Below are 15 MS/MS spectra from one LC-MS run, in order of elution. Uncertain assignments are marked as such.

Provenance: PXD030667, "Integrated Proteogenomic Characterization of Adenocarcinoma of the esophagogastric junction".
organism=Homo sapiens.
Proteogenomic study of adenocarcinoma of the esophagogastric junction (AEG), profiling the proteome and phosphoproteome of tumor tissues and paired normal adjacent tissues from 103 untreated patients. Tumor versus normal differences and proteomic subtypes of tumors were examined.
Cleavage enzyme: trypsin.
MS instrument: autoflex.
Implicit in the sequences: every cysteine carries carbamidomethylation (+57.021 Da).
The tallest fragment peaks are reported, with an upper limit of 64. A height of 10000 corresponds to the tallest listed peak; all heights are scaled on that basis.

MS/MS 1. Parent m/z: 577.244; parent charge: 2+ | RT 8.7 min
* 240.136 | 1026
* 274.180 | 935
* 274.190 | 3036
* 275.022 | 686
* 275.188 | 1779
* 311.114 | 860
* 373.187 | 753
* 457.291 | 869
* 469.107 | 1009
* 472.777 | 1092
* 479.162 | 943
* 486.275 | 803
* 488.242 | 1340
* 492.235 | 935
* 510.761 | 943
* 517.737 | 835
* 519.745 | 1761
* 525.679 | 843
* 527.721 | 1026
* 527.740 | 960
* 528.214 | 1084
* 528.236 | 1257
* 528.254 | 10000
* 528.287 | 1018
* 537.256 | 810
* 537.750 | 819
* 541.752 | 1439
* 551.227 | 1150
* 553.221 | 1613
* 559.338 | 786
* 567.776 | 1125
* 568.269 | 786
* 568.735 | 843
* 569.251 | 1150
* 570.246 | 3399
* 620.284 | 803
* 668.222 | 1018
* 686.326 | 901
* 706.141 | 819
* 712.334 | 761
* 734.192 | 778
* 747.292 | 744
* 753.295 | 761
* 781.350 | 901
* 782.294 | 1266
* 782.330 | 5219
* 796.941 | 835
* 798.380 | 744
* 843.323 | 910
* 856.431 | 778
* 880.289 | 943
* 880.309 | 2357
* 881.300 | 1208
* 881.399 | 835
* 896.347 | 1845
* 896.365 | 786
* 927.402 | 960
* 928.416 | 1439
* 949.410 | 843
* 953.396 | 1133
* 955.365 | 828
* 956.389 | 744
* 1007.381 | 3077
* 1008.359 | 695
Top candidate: KENES(ph)PDVR [very high]
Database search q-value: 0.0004
Order not shown by the fragments: K1-E2, E4-S5, P6-D7, V8-R9
Interpreted peaks: 528.254: precursor-H3PO4²⁺, 782.330: b7-H3PO4, 570.246: b5-H3PO4, 1007.381: y8-H2O, 274.190: y2, 880.309: b7, 896.347: y7, 782.294: y6, 240.136: b2-H2O, 668.222: b5, 927.402: y8-H3PO4, 568.735: precursor-NH3²⁺, 881.399: b8-H3PO4, 486.275: y4, 798.380: y7-H3PO4, 1008.359: y8-NH3

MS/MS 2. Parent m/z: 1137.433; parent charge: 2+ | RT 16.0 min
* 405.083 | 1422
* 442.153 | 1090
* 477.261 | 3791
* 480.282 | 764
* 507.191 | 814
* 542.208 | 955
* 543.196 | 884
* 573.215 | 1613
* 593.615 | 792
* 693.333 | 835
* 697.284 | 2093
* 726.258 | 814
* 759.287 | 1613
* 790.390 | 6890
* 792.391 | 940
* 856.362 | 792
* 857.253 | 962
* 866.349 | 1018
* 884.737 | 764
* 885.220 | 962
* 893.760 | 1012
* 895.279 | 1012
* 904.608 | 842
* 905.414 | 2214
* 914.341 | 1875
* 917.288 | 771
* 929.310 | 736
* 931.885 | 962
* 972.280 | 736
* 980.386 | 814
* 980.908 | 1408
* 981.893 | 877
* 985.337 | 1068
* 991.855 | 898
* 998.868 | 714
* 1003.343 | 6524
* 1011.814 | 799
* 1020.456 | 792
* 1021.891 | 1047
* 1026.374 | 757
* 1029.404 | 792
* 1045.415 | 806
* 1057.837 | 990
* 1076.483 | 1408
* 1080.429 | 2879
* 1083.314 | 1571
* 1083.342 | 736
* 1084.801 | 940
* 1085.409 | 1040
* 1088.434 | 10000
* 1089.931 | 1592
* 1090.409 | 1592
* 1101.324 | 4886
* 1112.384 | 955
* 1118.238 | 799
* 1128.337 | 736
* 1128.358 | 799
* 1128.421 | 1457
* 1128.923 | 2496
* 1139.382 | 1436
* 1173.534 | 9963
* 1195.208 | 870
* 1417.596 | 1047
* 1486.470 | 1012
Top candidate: SETEGS(ph)GEDEPGNDPSETTQK [moderate] or S(ph)ETEGSGEDEPGNDPSETTQK [very low] or SET(ph)EGSGEDEPGNDPSETTQK [very low]
Too few site-determining ions to place the modification firmly.
Interpreted peaks, assuming the first: 1088.434: precursor-H3PO4²⁺, 1173.534: y11, 790.390: y7, 1003.343: b10-H3PO4, 1101.324: b10, 477.261: y4, 1128.923: precursor-NH3²⁺, 905.414: y8, 914.341: y17²⁺, 573.215: b6-H3PO4, 759.287: b8-H3PO4, 1083.314: b10-H2O, 1128.421: precursor-H2O²⁺, 1076.483: y10, 1417.596: y13, 1085.409: y20-NH3²⁺, 857.253: b8, 693.333: y6, 1029.404: y19²⁺, 972.280: b9

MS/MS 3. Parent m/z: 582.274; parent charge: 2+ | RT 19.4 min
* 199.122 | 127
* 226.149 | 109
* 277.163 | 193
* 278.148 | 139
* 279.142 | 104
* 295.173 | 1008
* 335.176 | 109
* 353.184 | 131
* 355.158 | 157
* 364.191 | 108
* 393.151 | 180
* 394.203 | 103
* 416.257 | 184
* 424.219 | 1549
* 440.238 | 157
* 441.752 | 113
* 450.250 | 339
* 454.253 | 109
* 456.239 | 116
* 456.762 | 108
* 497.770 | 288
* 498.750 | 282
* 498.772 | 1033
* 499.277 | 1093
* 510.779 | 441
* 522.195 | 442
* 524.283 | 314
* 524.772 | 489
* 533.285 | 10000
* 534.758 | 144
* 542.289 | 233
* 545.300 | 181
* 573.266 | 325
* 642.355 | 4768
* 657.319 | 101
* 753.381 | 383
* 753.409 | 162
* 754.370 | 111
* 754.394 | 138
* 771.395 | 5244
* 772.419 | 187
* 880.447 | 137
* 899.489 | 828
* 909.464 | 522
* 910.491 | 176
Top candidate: S(ph)PKEPEQLR [very high]
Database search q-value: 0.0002
Order not shown by the fragments: Q7-R9
Interpreted peaks: 533.285: precursor-H3PO4²⁺, 771.395: y6, 642.355: y5, 424.219: b4-H3PO4, 499.277: y8²⁺ M+1, 498.772: y8²⁺, 295.173: b3-H3PO4, 899.489: y7, 522.195: b4, 753.381: y6-H2O, 450.250: y7²⁺, 573.266: precursor-H2O²⁺, 416.257: y3, 545.300: y4, 393.151: b3, 355.158: int. PEQ, 754.370: y6-NH3

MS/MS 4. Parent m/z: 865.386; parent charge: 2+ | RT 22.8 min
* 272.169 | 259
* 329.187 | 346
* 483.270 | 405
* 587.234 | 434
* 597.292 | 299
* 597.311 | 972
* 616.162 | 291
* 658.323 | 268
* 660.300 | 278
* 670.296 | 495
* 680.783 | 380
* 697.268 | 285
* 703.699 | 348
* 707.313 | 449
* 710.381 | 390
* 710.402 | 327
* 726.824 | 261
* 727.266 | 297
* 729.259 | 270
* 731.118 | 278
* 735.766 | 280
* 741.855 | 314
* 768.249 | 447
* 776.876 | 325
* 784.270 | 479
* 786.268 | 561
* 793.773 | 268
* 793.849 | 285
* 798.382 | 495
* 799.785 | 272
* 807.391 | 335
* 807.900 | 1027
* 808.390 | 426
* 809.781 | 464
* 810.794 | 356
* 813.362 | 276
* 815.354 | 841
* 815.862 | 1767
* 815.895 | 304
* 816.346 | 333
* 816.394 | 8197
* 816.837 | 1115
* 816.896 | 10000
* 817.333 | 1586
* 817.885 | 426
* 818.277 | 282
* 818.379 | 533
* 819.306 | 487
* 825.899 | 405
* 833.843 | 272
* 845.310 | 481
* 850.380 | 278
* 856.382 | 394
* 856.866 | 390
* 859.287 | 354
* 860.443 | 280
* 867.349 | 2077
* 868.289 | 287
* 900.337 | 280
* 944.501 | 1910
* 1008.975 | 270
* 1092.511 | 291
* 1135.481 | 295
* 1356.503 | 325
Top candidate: SGTASGGST(ph)PHLGGPGPGR [very low] or SGTAS(ph)GGSTPHLGGPGPGR [very low] or SGTASGGS(ph)TPHLGGPGPGR [very low]
Too few site-determining ions to place the modification firmly.
Interpreted peaks, assuming the first: 816.896: precursor-H3PO4²⁺ M+1, 816.394: precursor-H3PO4²⁺, 944.501: y10, 597.311: y7, 786.268: b9, 707.313: y15²⁺, 768.249: b9-H2O, 587.234: b8-H2O, 483.270: y5, 856.382: precursor-H2O²⁺, 856.866: precursor-NH3²⁺, 329.187: y3, 710.402: y8, 1092.511: b13-H3PO4, 813.362: y18-NH3²⁺, 658.323: y15-H3PO4²⁺

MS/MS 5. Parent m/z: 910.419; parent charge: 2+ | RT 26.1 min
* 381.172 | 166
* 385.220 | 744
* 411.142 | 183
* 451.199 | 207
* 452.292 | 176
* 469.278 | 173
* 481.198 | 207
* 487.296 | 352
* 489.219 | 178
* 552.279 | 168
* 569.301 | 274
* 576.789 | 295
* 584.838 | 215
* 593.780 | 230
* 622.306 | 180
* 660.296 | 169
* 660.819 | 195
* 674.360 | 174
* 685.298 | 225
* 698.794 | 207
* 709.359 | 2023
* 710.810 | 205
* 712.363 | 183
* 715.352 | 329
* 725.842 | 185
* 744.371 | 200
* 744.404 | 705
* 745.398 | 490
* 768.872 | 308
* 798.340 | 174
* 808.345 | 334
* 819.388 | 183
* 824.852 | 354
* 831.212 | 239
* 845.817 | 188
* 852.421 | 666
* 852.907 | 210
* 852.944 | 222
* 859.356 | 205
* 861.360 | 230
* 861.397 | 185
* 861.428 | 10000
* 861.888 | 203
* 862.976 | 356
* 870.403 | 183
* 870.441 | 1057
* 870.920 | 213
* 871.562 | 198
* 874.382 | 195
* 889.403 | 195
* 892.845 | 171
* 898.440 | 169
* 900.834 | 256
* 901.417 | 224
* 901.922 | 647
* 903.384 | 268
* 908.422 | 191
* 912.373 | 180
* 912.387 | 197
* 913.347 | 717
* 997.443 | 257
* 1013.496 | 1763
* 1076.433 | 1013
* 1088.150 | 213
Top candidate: LRDPSAS(ph)PGDAGEQAIR [moderate]
Interpreted peaks: 861.428: precursor-H3PO4²⁺, 709.359: b7-H3PO4, 1013.496: y10, 1076.433: b10, 385.220: b3, 487.296: y4, 569.301: b5, 901.417: precursor-H2O²⁺, 898.440: y9-H2O, 552.279: b5-NH3

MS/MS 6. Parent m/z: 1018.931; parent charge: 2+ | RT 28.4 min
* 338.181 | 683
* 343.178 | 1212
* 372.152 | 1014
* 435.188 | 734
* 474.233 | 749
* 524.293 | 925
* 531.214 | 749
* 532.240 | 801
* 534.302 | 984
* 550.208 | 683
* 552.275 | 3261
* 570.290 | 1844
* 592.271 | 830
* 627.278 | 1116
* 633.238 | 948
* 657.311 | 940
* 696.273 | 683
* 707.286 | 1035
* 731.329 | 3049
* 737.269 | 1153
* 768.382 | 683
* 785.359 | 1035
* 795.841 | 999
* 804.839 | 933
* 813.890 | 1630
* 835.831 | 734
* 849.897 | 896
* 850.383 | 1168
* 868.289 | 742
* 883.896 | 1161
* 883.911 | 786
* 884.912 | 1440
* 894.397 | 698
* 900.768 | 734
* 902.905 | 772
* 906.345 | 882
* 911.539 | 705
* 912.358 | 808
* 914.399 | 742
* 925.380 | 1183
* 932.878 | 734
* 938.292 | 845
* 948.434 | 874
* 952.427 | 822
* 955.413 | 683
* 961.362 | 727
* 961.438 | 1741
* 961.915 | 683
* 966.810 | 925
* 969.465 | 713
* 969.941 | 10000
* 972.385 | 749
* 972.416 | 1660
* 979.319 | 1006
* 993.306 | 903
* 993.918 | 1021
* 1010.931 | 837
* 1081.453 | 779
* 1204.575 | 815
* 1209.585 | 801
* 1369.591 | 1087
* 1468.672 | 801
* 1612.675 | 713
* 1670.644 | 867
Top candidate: TAS(ph)AGTVSDAEVHSISNSSH [moderate] or T(ph)ASAGTVSDAEVHSISNSSH [very low]
Too few site-determining ions to place the modification firmly.
Interpreted peaks, assuming the first: 969.941: precursor-H3PO4²⁺, 731.329: y7, 570.290: b7-H3PO4, 972.416: b11-H3PO4, 850.383: y8-H2O, 883.896: y18-H3PO4²⁺, 627.278: y6-NH3, 1369.591: y13, 785.359: y15²⁺, 657.311: b8-H3PO4, 1468.672: y14, 531.214: y5, 932.878: y18²⁺, 338.181: int. HSI

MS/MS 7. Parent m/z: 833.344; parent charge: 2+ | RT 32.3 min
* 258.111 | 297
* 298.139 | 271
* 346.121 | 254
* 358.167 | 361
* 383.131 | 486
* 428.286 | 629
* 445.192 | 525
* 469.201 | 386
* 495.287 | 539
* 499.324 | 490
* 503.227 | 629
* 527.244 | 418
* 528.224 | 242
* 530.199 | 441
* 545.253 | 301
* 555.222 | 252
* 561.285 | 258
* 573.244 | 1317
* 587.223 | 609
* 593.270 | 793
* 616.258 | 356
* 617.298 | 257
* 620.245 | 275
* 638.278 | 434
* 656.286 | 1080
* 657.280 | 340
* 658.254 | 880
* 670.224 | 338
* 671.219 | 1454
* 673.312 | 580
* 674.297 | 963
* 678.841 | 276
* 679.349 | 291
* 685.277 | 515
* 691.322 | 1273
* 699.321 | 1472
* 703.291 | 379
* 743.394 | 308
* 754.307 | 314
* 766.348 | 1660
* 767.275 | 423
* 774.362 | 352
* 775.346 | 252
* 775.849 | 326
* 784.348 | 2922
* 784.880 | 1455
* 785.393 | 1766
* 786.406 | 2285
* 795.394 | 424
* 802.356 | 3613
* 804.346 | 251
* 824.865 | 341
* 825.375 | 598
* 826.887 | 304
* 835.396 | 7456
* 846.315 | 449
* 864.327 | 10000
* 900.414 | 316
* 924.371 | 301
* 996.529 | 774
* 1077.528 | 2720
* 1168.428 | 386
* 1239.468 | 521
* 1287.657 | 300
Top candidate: VSEEQTQPPS(ph)PAGAGM [high]
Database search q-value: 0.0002
Order not shown by the fragments: V1-E4, Q5-T6, P11-M16
Interpreted peaks: 864.327: y9, 802.356: b7, 784.348: precursor-H3PO4²⁺, 766.348: y9-H3PO4, 656.286: b6-H2O, 674.297: b6, 503.227: y6, 587.223: int. PPS(ph)PAG, 445.192: b4, 846.315: y9-H2O, 530.199: int. PPS(ph)PA, 767.275: y8, 774.362: a7, 670.224: y7, 298.139: b3-H2O, 346.121: int. SEE

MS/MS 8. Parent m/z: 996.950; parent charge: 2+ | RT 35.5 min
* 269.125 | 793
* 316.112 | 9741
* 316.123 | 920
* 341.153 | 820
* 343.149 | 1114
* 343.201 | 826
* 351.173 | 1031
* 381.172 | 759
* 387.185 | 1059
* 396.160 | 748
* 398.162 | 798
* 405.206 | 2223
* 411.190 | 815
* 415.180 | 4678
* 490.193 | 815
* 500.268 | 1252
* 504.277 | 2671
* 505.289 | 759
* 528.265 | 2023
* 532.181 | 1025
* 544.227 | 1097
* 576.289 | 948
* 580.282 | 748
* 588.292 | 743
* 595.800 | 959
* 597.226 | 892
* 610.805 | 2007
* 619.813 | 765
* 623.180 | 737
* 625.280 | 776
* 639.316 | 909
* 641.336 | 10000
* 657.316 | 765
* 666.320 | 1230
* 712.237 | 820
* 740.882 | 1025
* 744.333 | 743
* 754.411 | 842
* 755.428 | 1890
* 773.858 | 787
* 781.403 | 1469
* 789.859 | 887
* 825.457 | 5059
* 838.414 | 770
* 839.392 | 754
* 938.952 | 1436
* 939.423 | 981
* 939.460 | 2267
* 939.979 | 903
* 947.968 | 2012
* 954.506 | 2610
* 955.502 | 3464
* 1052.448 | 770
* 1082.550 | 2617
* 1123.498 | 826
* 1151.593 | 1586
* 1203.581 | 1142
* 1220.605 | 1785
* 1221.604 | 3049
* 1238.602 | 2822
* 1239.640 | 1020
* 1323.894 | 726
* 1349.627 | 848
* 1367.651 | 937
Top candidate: GEEVLESS(ph)QEALHVTER [very high]
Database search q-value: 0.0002
Order not shown by the fragments: G1-E3, T15-R17
Interpreted peaks: 641.336: y5, 316.112: b3, 825.457: y7, 415.180: b4, 1238.602: y11-H3PO4, 504.277: y4, 1082.550: y9, 954.506: y8, 405.206: y3, 528.265: b5, 947.968: precursor-H3PO4²⁺, 1151.593: y10-H3PO4, 500.268: a5, 387.185: a4, 740.882: y13-H3PO4²⁺, 576.289: y10-H3PO4²⁺, 1367.651: y12-H3PO4, 789.859: y13²⁺, 754.411: y6, 625.280: y10²⁺, 619.813: y11-H3PO4²⁺, 657.316: b6, 839.392: y14²⁺, 744.333: b7

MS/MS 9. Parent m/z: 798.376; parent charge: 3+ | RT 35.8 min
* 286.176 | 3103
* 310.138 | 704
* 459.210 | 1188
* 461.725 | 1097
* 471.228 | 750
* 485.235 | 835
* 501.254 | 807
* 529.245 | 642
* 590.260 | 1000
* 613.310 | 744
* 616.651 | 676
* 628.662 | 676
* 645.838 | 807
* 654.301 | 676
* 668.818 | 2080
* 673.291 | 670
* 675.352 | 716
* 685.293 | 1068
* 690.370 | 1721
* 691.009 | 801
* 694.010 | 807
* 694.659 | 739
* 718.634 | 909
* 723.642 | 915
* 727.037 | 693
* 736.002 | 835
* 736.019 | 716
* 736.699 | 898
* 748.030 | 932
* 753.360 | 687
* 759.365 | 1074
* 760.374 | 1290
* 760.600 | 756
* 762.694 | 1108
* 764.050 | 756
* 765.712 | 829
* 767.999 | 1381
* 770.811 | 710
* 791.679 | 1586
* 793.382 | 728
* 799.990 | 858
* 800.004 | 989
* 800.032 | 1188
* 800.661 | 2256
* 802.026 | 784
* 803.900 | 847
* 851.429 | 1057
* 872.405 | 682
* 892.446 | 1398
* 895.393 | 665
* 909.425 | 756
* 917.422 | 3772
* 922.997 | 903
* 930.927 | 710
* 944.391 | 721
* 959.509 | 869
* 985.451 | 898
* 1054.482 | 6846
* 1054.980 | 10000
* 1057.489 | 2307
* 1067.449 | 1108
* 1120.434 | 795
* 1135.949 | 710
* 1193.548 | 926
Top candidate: GGPQPQHSQPPPQPPAVT(ph)PEPVA [low]
Interpreted peaks: 1054.980: b20²⁺ M+1, 1054.482: b20²⁺, 917.422: b9, 286.176: y3, 1057.489: y10, 668.818: b13²⁺, 892.446: b18-H3PO4²⁺, 459.210: b9²⁺, 685.293: b7-NH3, 959.509: y10-H3PO4, 765.712: precursor-H3PO4³⁺

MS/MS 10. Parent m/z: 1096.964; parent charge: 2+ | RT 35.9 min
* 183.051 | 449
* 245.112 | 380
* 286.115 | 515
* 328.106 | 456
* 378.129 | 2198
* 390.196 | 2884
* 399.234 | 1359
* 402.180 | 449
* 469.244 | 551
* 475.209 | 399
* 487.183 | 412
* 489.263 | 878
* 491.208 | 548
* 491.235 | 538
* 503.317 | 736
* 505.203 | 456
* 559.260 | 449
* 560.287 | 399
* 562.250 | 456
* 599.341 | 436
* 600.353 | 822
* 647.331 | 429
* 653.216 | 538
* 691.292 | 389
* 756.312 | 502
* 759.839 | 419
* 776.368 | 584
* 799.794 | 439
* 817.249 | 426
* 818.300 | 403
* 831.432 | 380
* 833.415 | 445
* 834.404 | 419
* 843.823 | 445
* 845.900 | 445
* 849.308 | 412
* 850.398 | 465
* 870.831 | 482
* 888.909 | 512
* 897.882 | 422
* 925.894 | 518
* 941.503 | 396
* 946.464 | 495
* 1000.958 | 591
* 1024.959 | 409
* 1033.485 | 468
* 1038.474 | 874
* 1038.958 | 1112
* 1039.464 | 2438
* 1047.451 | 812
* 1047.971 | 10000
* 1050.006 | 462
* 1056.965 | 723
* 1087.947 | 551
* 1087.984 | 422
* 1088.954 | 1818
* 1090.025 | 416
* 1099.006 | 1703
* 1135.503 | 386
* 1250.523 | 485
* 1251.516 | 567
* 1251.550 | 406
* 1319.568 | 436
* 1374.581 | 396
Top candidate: RLESLYS(ph)DEEDESAVGADK [moderate]
Interpreted peaks: 1047.971: precursor-H3PO4²⁺, 390.196: y4, 399.234: b3, 489.263: y5, 776.368: y8, 469.244: b4-NH3, 1087.947: precursor-H2O²⁺, 946.464: b8-H3PO4, 843.823: b14-H2O²⁺, 599.341: b5, 1319.568: b11-H3PO4, 647.331: y7, 245.112: y2-NH3, 831.432: b7-H3PO4

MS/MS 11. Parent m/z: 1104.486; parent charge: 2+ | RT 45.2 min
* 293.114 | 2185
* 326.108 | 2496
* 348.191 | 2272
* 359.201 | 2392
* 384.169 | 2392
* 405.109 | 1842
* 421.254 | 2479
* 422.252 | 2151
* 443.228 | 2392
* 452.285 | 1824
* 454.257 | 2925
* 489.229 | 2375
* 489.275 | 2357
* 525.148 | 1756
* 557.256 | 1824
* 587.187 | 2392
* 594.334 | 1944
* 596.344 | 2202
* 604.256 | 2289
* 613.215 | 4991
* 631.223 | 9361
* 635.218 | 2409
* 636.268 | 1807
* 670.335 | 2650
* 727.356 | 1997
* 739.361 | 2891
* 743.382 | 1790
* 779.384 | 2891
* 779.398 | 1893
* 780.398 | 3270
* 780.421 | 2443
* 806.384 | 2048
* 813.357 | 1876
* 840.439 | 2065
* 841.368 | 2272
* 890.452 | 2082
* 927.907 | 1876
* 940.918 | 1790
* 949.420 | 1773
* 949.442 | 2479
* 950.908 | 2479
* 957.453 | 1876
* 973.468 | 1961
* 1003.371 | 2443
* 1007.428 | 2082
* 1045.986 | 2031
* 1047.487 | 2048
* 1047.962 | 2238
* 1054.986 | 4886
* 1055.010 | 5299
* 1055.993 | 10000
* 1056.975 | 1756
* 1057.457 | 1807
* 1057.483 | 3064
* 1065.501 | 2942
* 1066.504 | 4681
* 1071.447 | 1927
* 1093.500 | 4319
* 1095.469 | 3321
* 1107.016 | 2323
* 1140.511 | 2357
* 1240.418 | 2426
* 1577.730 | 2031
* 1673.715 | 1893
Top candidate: HGS(ph)PTAPICLGSPEFTDQGR isolated at M+1 [low] or HGSPT(ph)APICLGSPEFTDQGR isolated at M+1 [very low]
Too few site-determining ions to place the modification firmly.
Interpreted peaks, assuming the first: 631.223: b6, 613.215: b6-H2O, 1054.986: precursor-H3PO4²⁺, 1093.500: y10, 1095.469: precursor-NH3²⁺, 949.442: y8, 841.368: b8, 743.382: b8-H3PO4

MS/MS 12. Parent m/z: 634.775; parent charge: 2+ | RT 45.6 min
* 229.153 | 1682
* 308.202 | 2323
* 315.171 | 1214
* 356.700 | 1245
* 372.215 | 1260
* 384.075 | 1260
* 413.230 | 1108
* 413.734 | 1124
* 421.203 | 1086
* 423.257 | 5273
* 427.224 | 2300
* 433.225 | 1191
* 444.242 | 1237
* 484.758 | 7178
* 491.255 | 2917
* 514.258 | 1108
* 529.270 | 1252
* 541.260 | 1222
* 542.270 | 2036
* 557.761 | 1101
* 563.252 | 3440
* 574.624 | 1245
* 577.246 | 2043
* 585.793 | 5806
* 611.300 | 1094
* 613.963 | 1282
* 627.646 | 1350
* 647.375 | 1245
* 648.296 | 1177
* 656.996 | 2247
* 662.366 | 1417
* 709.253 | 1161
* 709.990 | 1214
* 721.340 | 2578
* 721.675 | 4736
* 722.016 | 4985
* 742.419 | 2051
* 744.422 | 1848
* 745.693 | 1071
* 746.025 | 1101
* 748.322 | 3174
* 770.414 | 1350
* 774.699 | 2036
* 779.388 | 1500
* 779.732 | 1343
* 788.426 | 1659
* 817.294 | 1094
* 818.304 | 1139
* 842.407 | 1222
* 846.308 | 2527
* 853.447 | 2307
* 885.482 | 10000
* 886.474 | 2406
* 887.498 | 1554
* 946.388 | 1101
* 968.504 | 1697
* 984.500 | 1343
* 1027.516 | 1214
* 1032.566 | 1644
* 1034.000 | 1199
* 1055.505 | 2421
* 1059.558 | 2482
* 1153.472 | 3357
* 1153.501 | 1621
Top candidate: SDT(ph)PEVHPPLP [high]
Order not shown by the fragments: S1-T3, E5-V6
Interpreted peaks: 885.482: y8, 484.758: y9-H3PO4²⁺, 585.793: precursor-H3PO4²⁺, 423.257: y4, 748.322: b7-H3PO4, 846.308: b7, 1055.505: b10-H3PO4, 577.246: b10²⁺, 542.270: y10-H3PO4²⁺, 968.504: y9-H3PO4, 229.153: y2, 788.426: y7, 1153.501: b10, 770.414: y7-H2O, 384.075: b3, 709.253: b6, 818.304: a7

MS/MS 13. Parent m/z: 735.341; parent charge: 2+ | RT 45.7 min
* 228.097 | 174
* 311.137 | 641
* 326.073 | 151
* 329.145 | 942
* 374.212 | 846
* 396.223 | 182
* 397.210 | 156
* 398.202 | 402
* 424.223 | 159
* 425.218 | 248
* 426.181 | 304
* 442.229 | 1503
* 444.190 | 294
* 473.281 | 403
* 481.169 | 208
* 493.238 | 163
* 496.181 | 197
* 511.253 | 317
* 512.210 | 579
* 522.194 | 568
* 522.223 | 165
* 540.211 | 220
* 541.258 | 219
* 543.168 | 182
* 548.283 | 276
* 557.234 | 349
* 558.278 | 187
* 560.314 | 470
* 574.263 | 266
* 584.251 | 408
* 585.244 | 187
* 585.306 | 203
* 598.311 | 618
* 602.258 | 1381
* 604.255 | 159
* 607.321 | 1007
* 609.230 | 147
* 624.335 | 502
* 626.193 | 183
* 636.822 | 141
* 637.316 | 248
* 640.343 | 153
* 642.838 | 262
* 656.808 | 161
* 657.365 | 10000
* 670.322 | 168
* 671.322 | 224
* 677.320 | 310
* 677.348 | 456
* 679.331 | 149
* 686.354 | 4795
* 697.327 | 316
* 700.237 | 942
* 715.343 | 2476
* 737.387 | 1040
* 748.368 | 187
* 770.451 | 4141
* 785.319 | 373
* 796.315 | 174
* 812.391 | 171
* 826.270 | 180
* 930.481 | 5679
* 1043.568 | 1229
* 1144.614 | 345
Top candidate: SAS(ph)TLCLPSVGAAR [high]
Order not shown by the fragments: S1-S3, G11-R14
Interpreted peaks: 657.365: y7, 930.481: y9, 686.354: precursor-H3PO4²⁺, 770.451: y8, 715.343: b7-H3PO4, 442.229: b5-H3PO4, 602.258: b6-H3PO4, 1043.568: y10, 607.321: y12-H3PO4²⁺, 329.145: b4-H3PO4, 700.237: b6, 374.212: y4, 512.210: a5, 522.194: b5-H2O, 560.314: y6, 473.281: y5, 1144.614: y11, 642.838: y13-H3PO4²⁺, 540.211: b5, 228.097: b3-H3PO4, 812.391: b8-H3PO4, 640.343: y7-NH3, 326.073: b3

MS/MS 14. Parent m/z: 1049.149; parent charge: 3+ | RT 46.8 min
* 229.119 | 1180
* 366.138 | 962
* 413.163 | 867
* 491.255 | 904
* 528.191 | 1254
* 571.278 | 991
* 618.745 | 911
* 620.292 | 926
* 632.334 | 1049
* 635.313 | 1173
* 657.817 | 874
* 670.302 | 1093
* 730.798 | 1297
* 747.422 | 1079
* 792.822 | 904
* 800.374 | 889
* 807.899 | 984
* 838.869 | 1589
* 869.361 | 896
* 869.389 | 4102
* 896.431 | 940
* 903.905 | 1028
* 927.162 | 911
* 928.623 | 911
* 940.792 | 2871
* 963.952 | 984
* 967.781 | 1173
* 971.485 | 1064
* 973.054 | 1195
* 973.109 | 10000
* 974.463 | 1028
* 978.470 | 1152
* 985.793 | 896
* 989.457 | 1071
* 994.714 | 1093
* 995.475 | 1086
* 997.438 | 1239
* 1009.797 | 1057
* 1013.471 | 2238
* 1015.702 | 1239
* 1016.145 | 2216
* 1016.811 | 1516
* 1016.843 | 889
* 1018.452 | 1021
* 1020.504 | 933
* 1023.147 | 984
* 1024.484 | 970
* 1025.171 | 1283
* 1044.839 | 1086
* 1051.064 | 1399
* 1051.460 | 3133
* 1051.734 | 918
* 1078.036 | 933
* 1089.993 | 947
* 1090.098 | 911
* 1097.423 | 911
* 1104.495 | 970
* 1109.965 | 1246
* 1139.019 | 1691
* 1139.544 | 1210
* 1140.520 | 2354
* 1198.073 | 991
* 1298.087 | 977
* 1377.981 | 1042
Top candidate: DLPGEEDLPGEEDLPEVKPKSEEEGS(ph)LK [very low] or DLPGEEDLPGEEDLPEVKPKS(ph)EEEGSLK [very low]
Too few site-determining ions to place the modification firmly.
Interpreted peaks, assuming the first: 973.109: y26³⁺, 869.389: b8, 1139.019: y20²⁺, 229.119: b2

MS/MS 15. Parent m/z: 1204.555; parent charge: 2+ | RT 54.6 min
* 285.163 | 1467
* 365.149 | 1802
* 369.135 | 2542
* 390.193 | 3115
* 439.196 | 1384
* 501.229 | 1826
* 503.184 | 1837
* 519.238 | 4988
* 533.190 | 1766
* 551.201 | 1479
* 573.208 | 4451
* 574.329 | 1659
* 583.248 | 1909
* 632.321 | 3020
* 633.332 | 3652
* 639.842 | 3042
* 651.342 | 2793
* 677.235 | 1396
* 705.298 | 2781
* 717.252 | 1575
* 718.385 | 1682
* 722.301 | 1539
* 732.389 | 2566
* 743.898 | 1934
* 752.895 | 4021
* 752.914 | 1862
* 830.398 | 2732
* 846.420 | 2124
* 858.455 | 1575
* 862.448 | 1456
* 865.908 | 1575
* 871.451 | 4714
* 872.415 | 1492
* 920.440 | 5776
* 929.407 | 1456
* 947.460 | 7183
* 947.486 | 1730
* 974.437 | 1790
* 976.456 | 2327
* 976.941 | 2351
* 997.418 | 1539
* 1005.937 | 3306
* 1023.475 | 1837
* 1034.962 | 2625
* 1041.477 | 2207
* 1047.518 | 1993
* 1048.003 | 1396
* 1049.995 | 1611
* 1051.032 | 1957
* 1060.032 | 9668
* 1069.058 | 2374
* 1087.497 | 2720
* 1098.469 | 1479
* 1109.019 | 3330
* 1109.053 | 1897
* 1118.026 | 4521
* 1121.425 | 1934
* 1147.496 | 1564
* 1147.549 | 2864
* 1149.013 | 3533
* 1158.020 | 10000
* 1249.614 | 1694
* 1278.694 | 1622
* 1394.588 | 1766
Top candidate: VIQGPSS(ph)PQGEAMVTDVLEDQK [moderate] or VIQGPS(ph)SPQGEAMVTDVLEDQK [very low]
Too few site-determining ions to place the modification firmly.
Interpreted peaks, assuming the first: 947.460: y8, 519.238: y4, 1005.937: y18²⁺, 390.193: y3, 632.321: y5, 651.342: b7-H3PO4, 830.398: y15²⁺, 846.420: y7, 501.229: y4-H2O, 974.437: b9, 997.418: y18-NH3²⁺, 1098.469: y20²⁺